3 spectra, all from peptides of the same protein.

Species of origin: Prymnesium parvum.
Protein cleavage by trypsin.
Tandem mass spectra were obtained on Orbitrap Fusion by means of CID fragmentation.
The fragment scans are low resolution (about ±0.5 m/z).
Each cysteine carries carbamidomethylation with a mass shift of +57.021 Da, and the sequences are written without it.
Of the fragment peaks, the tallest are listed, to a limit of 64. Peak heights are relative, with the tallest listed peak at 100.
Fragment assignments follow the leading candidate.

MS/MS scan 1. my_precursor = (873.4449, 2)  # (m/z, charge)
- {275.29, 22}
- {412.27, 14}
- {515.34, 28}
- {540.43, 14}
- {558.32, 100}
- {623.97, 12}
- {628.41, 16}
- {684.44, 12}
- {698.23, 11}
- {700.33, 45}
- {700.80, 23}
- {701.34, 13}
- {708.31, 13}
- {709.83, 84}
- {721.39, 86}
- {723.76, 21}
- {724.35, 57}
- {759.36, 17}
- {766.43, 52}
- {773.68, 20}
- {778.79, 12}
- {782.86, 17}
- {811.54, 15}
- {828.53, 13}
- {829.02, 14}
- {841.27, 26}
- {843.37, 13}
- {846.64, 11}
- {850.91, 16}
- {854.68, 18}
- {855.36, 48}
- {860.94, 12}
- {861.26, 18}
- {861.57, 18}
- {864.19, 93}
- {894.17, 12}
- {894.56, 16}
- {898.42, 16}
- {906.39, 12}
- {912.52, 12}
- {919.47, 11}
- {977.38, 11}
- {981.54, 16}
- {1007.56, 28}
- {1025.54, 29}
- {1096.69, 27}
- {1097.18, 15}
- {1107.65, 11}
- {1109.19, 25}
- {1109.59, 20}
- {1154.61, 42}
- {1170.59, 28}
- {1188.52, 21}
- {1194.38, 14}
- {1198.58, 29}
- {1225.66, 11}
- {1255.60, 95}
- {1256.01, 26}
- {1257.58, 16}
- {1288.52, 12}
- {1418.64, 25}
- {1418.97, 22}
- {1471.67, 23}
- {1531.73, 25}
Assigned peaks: y2 275.29, y5 558.32, y6 721.39, y8 981.54, y10 1198.58, y11 1255.60, y11++ 628.41, y12 1418.64, y12++ 709.83, y13 1531.73, y13++ 766.43, b8 912.52, b9 1025.54, b10 1188.52, b13 1471.67, b9-H2O 1007.56, b10-H2O 1170.59, a11 1257.58, p-H2O++ 864.19
Best match: TILYGGCFIYPADKK (secure)

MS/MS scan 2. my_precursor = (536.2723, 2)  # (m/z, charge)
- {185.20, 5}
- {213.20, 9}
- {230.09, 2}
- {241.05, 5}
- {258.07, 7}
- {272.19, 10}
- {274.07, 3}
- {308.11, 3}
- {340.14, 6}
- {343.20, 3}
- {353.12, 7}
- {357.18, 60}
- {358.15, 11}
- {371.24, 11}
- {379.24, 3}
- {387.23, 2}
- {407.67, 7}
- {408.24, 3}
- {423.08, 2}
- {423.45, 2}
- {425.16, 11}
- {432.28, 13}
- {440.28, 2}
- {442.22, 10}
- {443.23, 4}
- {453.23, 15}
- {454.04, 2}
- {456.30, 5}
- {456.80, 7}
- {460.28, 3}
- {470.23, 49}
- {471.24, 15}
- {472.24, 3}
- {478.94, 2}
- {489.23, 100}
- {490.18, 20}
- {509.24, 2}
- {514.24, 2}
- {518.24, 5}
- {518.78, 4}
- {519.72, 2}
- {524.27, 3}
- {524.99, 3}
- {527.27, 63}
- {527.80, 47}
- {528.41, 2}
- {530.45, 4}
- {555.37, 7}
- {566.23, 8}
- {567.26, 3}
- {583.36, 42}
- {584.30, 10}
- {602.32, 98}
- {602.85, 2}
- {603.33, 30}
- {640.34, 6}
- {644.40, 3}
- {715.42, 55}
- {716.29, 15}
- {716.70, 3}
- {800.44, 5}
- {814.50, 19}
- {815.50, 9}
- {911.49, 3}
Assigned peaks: y2 272.19, y3 432.28, y4 489.23, y5 602.32, y6 715.42, y7 814.50, y8 911.49, y8++ 456.30, b2 258.07, b3 357.18, b4 470.23, b5 583.36, b6 640.34, b7 800.44, a2 230.09, a4 442.22, a5 555.37, p-H2O++ 527.27, b3 isotope 358.15, b4 isotope 471.24, y4 isotope 490.18, b5 isotope 584.30, y6 isotope 716.29, y7 isotope 815.50
Best match: CPVILGCPR (secure)

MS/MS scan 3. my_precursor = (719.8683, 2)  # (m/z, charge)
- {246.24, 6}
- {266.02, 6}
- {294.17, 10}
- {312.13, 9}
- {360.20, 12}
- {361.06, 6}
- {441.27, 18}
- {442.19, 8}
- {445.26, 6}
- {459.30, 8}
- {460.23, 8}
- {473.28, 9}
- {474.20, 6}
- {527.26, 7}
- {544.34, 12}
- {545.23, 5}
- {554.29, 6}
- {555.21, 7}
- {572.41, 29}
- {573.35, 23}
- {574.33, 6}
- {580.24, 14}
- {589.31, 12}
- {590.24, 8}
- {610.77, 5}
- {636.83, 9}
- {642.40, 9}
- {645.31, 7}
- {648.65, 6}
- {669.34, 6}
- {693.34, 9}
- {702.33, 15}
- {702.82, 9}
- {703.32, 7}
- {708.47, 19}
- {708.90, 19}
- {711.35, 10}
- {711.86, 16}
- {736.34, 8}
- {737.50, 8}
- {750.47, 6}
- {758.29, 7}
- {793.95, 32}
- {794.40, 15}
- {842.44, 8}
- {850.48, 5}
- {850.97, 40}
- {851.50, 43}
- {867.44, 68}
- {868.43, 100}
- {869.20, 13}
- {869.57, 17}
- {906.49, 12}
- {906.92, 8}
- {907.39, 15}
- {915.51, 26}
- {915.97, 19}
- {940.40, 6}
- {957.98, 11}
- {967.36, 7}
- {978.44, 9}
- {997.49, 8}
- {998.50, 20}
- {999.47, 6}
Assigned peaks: y3 441.27, y7 867.44, b3 360.20, b4 473.28, b5 572.41, b9 998.50, y7-NH3 850.48, a4 445.26, a5 544.34, b9 isotope 999.47
Best match: MLDLVPTDIHER (secure)

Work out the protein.
Fructose-1,6-bisphosphatase, cytosolic (AB1Y20_002302, A0AB34JBB3).

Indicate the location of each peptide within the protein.
TILYGGCFIYPADKK (256-270), MLDLVPTDIHER (308-319), CPVILGCPR (320-328).

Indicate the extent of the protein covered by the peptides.
Covered: 36 of 341 residues = 11%.